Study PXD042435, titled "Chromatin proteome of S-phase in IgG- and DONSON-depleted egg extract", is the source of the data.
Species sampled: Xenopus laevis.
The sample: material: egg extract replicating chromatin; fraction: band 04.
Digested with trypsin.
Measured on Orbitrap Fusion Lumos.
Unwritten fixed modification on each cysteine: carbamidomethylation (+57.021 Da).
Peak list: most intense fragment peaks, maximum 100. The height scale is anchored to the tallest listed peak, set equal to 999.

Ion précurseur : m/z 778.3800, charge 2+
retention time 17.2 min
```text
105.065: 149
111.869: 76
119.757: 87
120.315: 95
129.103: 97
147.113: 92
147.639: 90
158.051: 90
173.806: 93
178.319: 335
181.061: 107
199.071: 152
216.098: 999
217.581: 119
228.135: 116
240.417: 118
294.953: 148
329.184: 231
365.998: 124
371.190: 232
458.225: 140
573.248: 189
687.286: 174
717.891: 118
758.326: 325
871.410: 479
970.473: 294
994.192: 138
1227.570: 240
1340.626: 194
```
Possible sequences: {"SQIEQVIANCEHK": "99%"}
Mods: only the fixed ones; Calculated mass: 1554.7460 Da; Intensity explained: 64%; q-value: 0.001; Stretches of unproven order: S1-Q2, C10-H12
Interpreted peaks: 147.113 y1 | 573.248 y4 | 687.286 y5 | 758.326 y6 | 871.410 y7 | 970.473 y8 | 1227.570 y10 | 216.098 b2 | 329.184 b3 | 458.225 b4 | 129.103 y1-H2O | 199.071 b2-NH3 | 228.135 int. QV | 371.190 int. QIE